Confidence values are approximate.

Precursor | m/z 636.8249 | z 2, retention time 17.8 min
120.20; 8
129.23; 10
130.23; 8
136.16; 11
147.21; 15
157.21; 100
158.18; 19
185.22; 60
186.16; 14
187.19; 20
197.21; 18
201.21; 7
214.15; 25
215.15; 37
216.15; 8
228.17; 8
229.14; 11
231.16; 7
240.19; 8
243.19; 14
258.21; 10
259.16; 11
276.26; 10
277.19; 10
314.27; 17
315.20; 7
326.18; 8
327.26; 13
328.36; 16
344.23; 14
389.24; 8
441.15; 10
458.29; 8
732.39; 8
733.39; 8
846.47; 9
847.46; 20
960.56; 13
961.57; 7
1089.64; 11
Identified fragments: y1 = 147.21; y2 = 276.26; y3 = 389.24; y6 = 732.39; y7 = 846.47; b2 = 185.22; b3 = 314.27; y1-H2O = 129.23; y2-H2O = 258.21; y2-NH3 = 259.16; a2 = 157.21
Best match: ALELNNNDIEK (secure, 99%)
Calculated monoisotopic mass: 1271.6357 Da | Precursor mass error: -0.4 ppm | Share of listed intensity explained: 41% | Organism: Apis mellifera | Measured neutral mass: 1271.635 Da

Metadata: The sample was sourced from Apis mellifera. Experimental condition: material: hemocytes; extract: cell-surface tryptic shaving peptides. Proteolysis was carried out with trypsin. The fragmentation method was HCD, and the measurements were made on Orbitrap Exploris 240. Fragment masses are of low resolution, good to about 0.5 m/z.